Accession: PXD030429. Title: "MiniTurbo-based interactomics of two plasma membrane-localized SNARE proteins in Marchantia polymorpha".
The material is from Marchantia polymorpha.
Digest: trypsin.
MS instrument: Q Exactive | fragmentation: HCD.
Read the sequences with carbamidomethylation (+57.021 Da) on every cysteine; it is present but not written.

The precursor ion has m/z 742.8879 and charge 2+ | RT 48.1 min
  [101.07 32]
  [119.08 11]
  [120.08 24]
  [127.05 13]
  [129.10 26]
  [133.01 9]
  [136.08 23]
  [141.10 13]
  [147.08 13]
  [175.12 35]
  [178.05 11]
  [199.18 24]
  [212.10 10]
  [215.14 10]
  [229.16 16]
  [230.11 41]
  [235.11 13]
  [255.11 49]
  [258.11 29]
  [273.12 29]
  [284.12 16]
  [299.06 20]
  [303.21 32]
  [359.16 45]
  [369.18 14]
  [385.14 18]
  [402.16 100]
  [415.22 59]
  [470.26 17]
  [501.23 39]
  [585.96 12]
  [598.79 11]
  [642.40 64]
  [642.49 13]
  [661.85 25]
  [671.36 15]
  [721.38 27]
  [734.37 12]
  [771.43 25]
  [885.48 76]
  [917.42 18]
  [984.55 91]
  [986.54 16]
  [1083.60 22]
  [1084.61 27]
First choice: [Carbamyl]-TQEVVNEPLEKR
Match confidence: 90%
Competing matches: n/a
Chemical formula: C62H105N19O23; Calculated monoisotopic mass: 1483.7631 Da; Precursor mass error: -1.2 ppm; Share of listed intensity explained: 55%; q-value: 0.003; Observed mass: 1483.761 Da; Residues whose order the peaks leave open: T1-Q2, P8-E10
Ion assignments:
101.07	Imm-Q
175.12	y1
230.11	QE-CO internal
255.11	b2-H2O
258.11	QE internal
273.12	b2
303.21	y2
385.14	b3-NH3
402.16	b3
501.23	b4
642.40	y5
661.85	y11-H2O²⁺
771.43	y6
885.48	y7
984.55	y8